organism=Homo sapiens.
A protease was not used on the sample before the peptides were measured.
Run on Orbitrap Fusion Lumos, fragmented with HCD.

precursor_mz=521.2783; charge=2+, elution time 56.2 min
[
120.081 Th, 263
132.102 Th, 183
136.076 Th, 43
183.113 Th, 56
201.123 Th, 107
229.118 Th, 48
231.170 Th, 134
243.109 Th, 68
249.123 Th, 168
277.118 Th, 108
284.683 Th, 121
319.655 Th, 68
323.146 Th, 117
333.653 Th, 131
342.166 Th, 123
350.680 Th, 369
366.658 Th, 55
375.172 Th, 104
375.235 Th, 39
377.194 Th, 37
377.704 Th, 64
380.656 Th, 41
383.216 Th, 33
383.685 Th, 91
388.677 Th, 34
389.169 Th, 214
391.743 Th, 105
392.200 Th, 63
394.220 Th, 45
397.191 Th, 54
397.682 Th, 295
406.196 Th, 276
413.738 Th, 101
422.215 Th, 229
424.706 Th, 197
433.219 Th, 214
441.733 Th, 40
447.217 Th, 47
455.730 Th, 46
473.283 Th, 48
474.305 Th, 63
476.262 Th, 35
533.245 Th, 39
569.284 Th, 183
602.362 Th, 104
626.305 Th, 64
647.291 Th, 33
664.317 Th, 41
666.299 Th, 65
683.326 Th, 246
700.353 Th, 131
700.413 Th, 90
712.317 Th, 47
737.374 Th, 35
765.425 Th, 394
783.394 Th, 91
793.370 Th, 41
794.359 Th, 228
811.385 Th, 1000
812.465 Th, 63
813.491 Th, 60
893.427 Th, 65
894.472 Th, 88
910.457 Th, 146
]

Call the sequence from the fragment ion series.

The precursor at m/z 521.2783, charge 2+, has a neutral mass of 1040.542 Da.

b series, N-terminal residue first, counted from a proton (1.007):
b? 323.146: +322.139 = a gap of unknown composition
b? 422.215: +99.069 = V
b? 569.284: +147.069 = F
b? 683.326: +114.042 = N
b? 811.385: +128.059 = Q
b? 910.457: +99.072 = V
Step from the final b ion to the whole peptide (MH+ - H2O): 113.08 = L/I

What the steps support is [gap 322.139]VFNQVL; they leave the rest open. Leu and Ile weigh the same, so both are written L.

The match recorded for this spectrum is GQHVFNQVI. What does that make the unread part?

322.139 = GQH (calculated 322.139)
Whole peptide: calculated 1040.540 Da, measured 1040.542.

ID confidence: 99%
Assignments:
b7	811.385
b7-NH3^2	397.682
b7^2	406.196
immonium F	120.081
b6	683.326
b4	422.215
b7-NH3	794.359
b5	569.284
y1	132.102
b8	910.457
y2	231.170
b6-NH3^2	333.653
b6^2	342.166
b3	323.146
a7	783.394
int NQ	243.109
b6-NH3	666.299
b8-NH3	893.427
b7-H2O^2	397.191
b8-NH3^2	447.217
b8^2	455.730
a4	394.220
b7-H2O	793.370
Apparently also in the isolation window: FEYQVRSI/2 at m/z 521.27, with b2 277.118, y3 375.235, y4 474.305, y5 602.362, y6 765.425, y7 894.472